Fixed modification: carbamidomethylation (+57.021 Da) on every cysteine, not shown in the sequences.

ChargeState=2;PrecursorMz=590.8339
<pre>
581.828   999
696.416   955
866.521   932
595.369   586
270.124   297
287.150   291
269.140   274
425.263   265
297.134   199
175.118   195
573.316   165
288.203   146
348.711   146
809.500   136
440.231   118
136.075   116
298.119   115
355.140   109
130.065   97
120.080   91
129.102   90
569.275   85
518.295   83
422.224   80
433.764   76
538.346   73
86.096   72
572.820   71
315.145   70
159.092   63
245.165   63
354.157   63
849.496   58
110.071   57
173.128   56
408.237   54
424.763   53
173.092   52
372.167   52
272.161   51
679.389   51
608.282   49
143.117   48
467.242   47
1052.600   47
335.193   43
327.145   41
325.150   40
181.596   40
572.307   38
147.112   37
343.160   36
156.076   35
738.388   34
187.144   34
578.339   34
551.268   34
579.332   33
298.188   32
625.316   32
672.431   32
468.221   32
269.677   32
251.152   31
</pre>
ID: QWGLTGIHLR
Conf.: secure
Competing matches: n/a
PTMs: none | Formula: C54H85N17O13 | Theoretical neutral mass: 1179.6513 Da | Mass error: +1.7 ppm | Bond coverage: 9 of 9 | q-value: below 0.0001 | Source protein: Chromodomain-helicase-DNA-binding protein 1-like (CHD1L, Q86WJ1) | Position in protein: 38-47 | Taxon: Homo sapiens | Stretches of unproven order: none
Fragment ions: 175.118 y1 | 288.203 y2 | 425.263 y3 | 538.346 y4 | 595.369 y5 | 298.188 y5++ | 696.416 y6 | 348.711 y6++ | 809.500 y7 | 866.521 y8 | 433.764 y8++ | 1052.600 y9 | 315.145 b2 | 372.167 b3 | 408.237 y3-NH3 | 578.339 y5-NH3 | 679.389 y6-NH3 | 849.496 y8-NH3 | 424.763 y8-H2O++ | 518.295 y9-NH3++ | 297.134 b2-H2O | 298.119 b2-NH3 | 354.157 b3-H2O | 355.140 b3-NH3 | 467.242 b4-H2O | 468.221 b4-NH3 | 569.275 b5-NH3 | 625.316 b6-H2O | 738.388 b7-H2O | 287.150 a2 | 581.828 precursor-H2O++ | 251.152 int. IH | 272.161 int. GLT | 86.096 Imm-L/I | 110.071 Imm-H | 159.092 Imm-W

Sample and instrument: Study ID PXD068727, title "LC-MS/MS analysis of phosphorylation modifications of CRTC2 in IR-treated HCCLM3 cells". In terms of species, the sample is from Homo sapiens. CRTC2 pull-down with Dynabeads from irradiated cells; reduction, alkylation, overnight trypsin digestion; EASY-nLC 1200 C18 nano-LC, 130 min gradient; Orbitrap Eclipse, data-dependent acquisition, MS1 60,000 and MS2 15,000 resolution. The sample: strain: HCCLM3; material: cells; treatment: ionizing irradiation; extract: CRTC2 pull-down, tryptic digest. Proteins were proteolysed with trypsin. The mass spectrometer used was Orbitrap Eclipse, with HCD as the fragmentation method.